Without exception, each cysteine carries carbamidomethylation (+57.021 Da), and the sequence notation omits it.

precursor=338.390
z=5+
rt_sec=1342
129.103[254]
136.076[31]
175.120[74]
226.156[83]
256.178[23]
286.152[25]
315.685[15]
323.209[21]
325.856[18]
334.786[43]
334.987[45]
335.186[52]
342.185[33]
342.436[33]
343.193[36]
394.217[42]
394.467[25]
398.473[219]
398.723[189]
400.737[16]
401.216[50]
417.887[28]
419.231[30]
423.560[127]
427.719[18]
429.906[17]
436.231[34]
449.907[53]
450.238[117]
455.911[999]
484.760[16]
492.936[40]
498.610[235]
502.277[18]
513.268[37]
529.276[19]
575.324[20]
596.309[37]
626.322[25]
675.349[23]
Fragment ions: y1 at 175.120; y3 at 401.216; y4 at 529.276; y5^2 at 343.193; y6^2 at 436.231; y7^2 at 484.760; y8^2 at 513.268; y10^3 at 423.560; y11^3 at 455.911; y12^3 at 498.610; b3 at 323.209; b9^2 at 502.277; b9^3 at 335.186; b11^3 at 429.906; y2-18 at 286.152; y6-17^2 at 427.719; y10-17^2 at 626.322; prec-18^5 at 334.786; prec-17^5 at 334.987; int(PK) at 226.156
Candidate: PPKPSRGPWRQPER - 99%
PTMs: none | Theoretical neutral mass: 1686.9067 Da | Source protein: E3 ubiquitin-protein ligase RNF25 (RNF25, Q96BH1) | Position in protein: 339-352 | Protein's organism: Homo sapiens | Measured neutral mass: 1686.914 Da

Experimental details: The sample originates from Homo sapiens. Spectra were acquired by HCD fragmentation.